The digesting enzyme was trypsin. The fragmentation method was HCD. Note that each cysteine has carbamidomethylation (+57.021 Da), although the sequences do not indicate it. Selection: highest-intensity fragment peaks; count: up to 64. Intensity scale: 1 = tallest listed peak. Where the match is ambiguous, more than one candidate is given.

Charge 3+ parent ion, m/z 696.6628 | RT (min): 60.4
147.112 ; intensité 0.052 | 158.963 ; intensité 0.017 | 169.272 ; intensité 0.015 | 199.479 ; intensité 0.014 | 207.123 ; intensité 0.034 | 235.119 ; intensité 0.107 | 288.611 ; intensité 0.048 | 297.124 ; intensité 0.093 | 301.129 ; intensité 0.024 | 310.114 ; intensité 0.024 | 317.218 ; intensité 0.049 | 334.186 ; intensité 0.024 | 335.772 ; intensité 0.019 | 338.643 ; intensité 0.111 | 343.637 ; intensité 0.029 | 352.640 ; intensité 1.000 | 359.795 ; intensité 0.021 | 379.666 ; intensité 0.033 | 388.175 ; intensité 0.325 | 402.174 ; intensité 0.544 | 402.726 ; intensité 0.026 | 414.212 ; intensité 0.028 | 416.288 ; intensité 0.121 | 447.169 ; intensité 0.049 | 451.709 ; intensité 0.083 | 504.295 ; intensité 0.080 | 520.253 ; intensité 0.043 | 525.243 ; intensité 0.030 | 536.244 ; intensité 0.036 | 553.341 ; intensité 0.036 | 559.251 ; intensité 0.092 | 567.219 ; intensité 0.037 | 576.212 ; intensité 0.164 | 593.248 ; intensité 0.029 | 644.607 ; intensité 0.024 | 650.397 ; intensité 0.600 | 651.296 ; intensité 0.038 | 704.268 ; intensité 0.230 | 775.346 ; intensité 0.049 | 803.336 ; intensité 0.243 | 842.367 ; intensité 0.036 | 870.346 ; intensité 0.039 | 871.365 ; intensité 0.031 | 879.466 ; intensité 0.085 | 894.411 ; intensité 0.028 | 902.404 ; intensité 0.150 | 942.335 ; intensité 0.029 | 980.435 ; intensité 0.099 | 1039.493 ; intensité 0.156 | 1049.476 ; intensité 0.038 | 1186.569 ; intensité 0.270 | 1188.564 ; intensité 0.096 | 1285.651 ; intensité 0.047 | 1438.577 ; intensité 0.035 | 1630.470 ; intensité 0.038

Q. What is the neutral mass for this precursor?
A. 2086.967 Da, which is the difference m/z − 1.00728 multiplied by 3.

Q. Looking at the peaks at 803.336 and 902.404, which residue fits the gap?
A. The gap is 99.068, which matches valine (V), residue mass 99.068.

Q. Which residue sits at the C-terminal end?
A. Lysine, written K.

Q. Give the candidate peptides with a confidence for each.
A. HGDHEQVVFCNDPHVGLK - 99%

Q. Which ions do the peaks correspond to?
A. 147.112: y1 | 317.218: y3 | 416.288: y4 | 553.341: y5 | 650.397: y6 | 879.466: y8 | 1039.493: y9 | 520.253: y9^2 | 1186.569: y10 | 310.114: b3 | 447.169: b4 | 576.212: b5 | 288.611: b5^2 | 704.268: b6 | 352.640: b6^2 | 803.336: b7 | 402.174: b7^2 | 902.404: b8 | 451.709: b8^2 | 1049.476: b9 | 525.243: b9^2 | 1438.577: b12 | 343.637: b6-H2O^2 | 775.346: a7 | 207.123: internal-PH-CO | 235.119: internal-PH | 334.186: internal-PHV | 504.295: internal-PHVGL